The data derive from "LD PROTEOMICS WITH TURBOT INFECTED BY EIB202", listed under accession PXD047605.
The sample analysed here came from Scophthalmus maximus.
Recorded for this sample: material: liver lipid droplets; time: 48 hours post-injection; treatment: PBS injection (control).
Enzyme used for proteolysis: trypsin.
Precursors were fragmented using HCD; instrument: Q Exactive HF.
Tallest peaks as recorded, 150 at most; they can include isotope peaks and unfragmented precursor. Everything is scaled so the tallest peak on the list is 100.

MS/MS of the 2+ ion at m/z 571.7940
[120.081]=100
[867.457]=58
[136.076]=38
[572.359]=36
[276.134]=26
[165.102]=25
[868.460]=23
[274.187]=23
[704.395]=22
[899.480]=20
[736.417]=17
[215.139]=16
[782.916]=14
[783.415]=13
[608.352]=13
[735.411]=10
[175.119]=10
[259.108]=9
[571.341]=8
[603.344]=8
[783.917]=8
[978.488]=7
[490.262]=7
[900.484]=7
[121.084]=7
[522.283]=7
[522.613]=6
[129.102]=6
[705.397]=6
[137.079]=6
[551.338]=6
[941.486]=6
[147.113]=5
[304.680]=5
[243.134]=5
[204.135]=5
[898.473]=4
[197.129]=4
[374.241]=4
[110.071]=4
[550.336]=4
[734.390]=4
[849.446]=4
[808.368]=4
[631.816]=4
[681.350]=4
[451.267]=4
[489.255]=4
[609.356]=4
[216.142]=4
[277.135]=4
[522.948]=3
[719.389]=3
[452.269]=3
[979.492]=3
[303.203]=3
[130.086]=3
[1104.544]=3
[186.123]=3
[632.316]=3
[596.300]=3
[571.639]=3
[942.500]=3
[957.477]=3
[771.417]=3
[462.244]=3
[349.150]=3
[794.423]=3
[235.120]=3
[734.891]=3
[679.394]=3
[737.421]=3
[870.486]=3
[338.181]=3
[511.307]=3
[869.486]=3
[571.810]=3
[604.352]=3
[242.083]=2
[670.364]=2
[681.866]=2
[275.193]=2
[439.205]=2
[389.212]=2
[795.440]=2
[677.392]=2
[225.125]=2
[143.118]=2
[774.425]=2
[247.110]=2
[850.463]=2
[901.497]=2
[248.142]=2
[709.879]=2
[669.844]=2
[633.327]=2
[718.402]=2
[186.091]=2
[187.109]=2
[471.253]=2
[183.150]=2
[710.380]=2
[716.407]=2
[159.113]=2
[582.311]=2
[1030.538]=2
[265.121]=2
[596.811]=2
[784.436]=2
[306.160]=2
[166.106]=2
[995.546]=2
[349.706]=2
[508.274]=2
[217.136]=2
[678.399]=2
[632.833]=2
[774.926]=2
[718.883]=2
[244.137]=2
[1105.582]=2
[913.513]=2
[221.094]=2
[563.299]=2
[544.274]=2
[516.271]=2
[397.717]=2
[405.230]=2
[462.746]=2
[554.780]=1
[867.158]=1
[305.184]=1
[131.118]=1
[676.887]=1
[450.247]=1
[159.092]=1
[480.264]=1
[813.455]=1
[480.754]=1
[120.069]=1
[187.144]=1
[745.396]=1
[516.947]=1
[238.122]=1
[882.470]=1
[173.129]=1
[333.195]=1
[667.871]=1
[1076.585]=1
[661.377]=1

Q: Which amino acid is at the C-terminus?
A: Arginine (R)

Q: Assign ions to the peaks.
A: 120.08 is immonium F, 867.46 is y7, 136.08 is immonium Y, 276.13 is b2, 868.46 is y7 iso1, 274.19 is y2, 704.40 is y6, 215.14 is int. TI, 175.12 is y1, 259.11 is b2-NH3, 603.34 is y5, 978.49 is y8-NH3, 490.26 is y4, 121.08 is immonium F iso1, 705.40 is y6 iso1, 137.08 is immonium Y iso1, 197.13 is int. TI-H2O, 849.45 is y7-H2O, 489.26 is y8-H2O^2, 216.14 is int. TI iso1, 277.14 is b2 iso1, 979.49 is y8-NH3 iso1, 604.35 is y5 iso1, 275.19 is y2 iso1, 389.21 is y3, 247.11 is int. YT-H2O, 248.14 is a2, 265.12 is int. YT, 187.14 is int. TI-CO

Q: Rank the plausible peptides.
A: FQYTITDVR (confident, 99%)
Looks chimeric with: ELYGQVLYR [z=2] - 243.13 is b2, 338.18 is y2, 451.27 is y3, 550.34 is y4, 735.41 is y6, 898.47 is y7